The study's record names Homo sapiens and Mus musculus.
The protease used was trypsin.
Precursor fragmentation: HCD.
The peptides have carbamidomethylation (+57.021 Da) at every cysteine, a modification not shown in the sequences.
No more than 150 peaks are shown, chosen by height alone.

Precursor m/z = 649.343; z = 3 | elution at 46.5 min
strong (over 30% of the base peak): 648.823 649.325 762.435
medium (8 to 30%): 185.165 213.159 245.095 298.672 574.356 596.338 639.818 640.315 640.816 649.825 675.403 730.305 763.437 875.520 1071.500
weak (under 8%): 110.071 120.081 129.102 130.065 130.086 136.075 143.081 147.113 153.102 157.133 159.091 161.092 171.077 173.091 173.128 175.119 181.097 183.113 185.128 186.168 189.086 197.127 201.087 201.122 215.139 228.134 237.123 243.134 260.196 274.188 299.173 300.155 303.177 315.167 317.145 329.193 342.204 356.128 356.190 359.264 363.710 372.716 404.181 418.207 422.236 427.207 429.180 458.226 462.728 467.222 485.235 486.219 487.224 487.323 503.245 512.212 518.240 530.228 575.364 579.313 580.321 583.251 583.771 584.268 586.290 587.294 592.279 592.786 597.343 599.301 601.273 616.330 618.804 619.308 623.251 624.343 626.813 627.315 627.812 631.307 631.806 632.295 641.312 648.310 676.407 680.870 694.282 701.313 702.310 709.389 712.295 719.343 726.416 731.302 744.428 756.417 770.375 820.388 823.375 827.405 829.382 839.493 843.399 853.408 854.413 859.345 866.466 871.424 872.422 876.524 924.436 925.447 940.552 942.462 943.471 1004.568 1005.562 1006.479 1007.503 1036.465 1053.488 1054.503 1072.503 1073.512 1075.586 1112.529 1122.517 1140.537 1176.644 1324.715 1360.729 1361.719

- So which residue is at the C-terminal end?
  Lysine (K).

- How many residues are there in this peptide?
  19 residues in total.

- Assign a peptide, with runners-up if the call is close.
  VLEPM(+15.99)PSTAEISTSGAVLK
Certainty: 99%

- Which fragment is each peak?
  129.10 y(1)-18 | 130.09 y(1)-17 | 147.11 y(1) | 161.09 ST-28 internal | 171.08 ST-18 internal | 173.09 TA internal | 173.13 IS-28 internal | 183.11 IS-18 internal | 185.17 a(2) | 186.17 a(2) isotope | 189.09 ST internal | 201.09 AE internal | 201.12 IS internal | 213.16 b(2) | 215.14 LE-28 internal | 228.13 GAV internal | 243.13 LE internal | 245.10 PM(+15.99) internal | 260.20 y(2) | 315.17 SGAV internal | 317.15 TSGA internal | 342.20 b(3) | 359.26 y(3) | 372.72 y(8)-18^2+ | 429.18 PM(+15.99)PS internal | 486.22 PSTAE internal | 487.22 LEPM(+15.99) internal | 487.32 y(5) | 530.23 PM(+15.99)PST internal | 574.36 y(6) | 575.36 y(6) isotope | 586.29 b(5) | 587.29 b(5) isotope | 599.30 PSTAEI internal | 675.40 y(7) | 676.41 y(7) isotope | 680.87 y(14)^2+ | 744.43 y(8)-18 | 762.44 y(8) | 763.44 y(8) isotope | 770.38 b(7) | 853.41 b(8)-18 | 854.41 b(8)-18 isotope | 871.42 b(8) | 872.42 b(8) isotope | 875.52 y(9) | 876.52 y(9) isotope | 942.46 b(9) | 943.47 b(9) isotope | 1004.57 y(10) | 1007.50 b(10)-64 | 1053.49 b(10)-18 | 1071.50 b(10) | 1072.50 b(10) isotope | 1073.51 b(10) 2nd isotope | 1176.64 y(12) | 1360.73 y(14)

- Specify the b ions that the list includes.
  b2, b3, b5, b7, b8, b9 and b10.

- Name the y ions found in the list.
  y1, y2, y3, y5, y6, y7, y8, y9, y10, y12 and y14.

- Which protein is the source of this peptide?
  Contactin-1 (CNTN1, Q12860, Homo sapiens), residues 278 to 296 (shared; other genes: 1).